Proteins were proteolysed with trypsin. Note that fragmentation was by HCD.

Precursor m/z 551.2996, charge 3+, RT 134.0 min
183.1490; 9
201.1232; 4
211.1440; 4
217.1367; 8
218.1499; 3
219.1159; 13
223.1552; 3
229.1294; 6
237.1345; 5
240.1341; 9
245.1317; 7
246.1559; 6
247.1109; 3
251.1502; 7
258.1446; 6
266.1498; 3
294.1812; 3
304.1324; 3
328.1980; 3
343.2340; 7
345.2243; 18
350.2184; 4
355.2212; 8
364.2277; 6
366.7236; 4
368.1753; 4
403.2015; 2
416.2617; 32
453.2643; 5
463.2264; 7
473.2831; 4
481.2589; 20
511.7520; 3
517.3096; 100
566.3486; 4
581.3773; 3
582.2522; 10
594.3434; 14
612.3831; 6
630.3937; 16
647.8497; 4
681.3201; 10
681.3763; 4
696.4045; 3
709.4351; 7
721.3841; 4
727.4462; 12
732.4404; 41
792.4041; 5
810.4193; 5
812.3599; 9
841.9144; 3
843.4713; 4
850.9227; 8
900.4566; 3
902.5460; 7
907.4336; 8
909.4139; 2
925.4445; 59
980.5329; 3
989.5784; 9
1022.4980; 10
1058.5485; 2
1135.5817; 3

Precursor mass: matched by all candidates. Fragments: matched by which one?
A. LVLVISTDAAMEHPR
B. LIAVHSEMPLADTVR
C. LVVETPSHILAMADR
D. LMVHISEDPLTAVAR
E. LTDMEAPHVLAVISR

D, which is LMVHISEDPLTAVAR.

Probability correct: 0.99
Labelled peaks:
517.3096  y5
925.4445  b8
416.2617  y4
481.2589  b4
345.2243  y3
630.3937  y6
594.3434  b5
727.4462  y7
1022.4980  b9
183.1490  int(PL-28)
355.2212  y7-18^2+
217.1367  a2
907.4336  b8-18
251.1502  int(HI)
709.4351  y7-18
463.2264  b8^2+
245.1317  b2
229.1294  y2-17
612.3831  y6-18
246.1559  y2
364.2277  y7^2+
237.1345  int(VH)
810.4193  b7
792.4041  b7-18
453.2643  a4
566.3486  a5
350.2184  int(VHI)
211.1440  int(PL)
201.1232  int(IS)
368.1753  int(MVH)
681.3763  b6
223.1552  int(HI-28)
511.7520  b9^2+
328.1980  y3-17
1135.5817  b10
1058.5485  y10
Probable co-eluting peptide: M[+15.9949]VGVVGSDFGKEHFDLLHAK/4 at m/z 551.28, with y2 218.1499, b2 247.1109, b3 304.1324, b4 403.2015, y5 581.3773, y6 696.4045, y7 843.4713, y8 980.5329